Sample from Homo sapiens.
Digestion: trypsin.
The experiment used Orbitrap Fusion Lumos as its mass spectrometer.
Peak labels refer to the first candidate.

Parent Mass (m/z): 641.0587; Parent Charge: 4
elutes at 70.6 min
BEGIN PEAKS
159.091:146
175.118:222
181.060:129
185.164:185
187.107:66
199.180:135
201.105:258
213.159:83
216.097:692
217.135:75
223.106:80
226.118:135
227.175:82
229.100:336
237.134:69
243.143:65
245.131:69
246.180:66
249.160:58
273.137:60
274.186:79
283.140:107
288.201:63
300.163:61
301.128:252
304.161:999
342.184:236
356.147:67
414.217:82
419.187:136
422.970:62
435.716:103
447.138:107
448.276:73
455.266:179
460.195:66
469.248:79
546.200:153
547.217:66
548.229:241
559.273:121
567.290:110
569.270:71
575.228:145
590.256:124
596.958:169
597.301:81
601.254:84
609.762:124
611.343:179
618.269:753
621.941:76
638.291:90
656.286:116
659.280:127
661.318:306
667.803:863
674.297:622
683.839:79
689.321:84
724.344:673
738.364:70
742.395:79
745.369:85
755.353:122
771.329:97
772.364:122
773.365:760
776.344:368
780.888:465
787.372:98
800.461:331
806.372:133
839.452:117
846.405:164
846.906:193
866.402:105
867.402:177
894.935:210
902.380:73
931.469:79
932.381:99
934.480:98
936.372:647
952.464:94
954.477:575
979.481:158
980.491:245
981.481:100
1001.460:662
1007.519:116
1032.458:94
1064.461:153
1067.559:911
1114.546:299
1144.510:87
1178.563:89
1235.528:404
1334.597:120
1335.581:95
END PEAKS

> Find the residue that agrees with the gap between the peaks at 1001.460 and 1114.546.
The peaks are 113.086 apart, matching leucine or isoleucine (L/I) with residue mass 113.084.

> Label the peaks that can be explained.
175.118 (y1 +R), 304.161 (y2 +E), 419.187 (y3 +D), 548.229 (y4 +E), 661.318 (y5 +L), 776.344 (y6 +D), 936.372 (y7 +C[Carbamidomethyl]), 1064.461 (y8 +K), 1235.528 (y10 +GN), 618.269 (y10^2), 1334.597 (y11 +V), 667.803 (y11^2), 724.344 (y12^2 +L), 780.888 (y13^2 +I), 846.405 (y14^2 +M), 894.935 (y15^2 +P), 596.958 (y15^3), 559.273 (b5), 674.297 (b6 +D), 773.365 (b7 +V), 435.716 (b8^2 +P), 1001.460 (b9 +M), 1114.546 (b10 +I), 609.762 (y10-17^2), 772.364 (y13-17^2), 656.286 (b6-18), 755.353 (b7-18), 683.839 (b13-17^2), 745.369 (a7), 185.164 (int LV-28), 199.180 (int IL-28), 201.105 (int PM-28), 213.159 (int LV), 217.135 (int MI-28), 227.175 (int IL), 229.100 (int PM), 243.143 (int NK), 245.131 (int MI), 342.184 (int PMI), 447.138 (int DTDD), 455.266 (int PMIL), 460.195 (int GNKC[Carbamidomethyl]), 846.906 (y14^2 13C)

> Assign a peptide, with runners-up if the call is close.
{"VKDTDDVPMILVGNKC[Carbamidomethyl]DLEDER": "very high"}
Further peaks fit a co-eluting peptide: SQIDDLYSTIK, charge 2, m/z 641.83; its peaks: 216.097 (b2), 448.276 (y4), 611.343 (y5), 839.452 (y7), 954.477 (y8), 1067.559 (y9)